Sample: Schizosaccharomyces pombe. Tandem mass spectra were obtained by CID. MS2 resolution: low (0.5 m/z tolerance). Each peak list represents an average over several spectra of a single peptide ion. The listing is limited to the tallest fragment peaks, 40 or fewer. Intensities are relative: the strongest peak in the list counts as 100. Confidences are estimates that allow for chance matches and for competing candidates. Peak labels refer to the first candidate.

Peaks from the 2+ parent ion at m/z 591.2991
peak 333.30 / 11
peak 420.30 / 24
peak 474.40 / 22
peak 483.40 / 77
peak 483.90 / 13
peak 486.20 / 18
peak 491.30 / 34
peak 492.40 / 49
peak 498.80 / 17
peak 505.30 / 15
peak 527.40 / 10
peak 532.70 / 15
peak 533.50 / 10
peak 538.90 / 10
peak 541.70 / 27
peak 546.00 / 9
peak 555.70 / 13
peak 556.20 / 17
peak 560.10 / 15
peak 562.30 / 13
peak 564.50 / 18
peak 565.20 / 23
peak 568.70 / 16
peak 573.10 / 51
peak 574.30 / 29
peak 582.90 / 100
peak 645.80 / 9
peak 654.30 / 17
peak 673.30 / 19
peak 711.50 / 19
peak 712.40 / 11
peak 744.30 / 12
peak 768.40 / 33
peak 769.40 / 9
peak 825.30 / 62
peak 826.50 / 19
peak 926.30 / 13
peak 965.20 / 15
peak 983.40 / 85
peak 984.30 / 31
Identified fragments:
y3 333.30
y4 420.30
y5 491.30
y6 654.30
y7 711.50
y8 768.40
y9 825.30
y10 926.30
y11 983.40
y11++ 492.40
b8-H2O 673.30
b9-H2O 744.30
y7 13C 712.40
y8 13C 769.40
y11 13C 984.30
Leading candidate: VVGTGGGYASTGR, probability 99%
Modified residues: none
Formula: C49H80N16O18
Source protein: Exosome complex component rrp42 (rrp42, O60124)
Protein positions: 246-258
Order taken from the database: T11-R13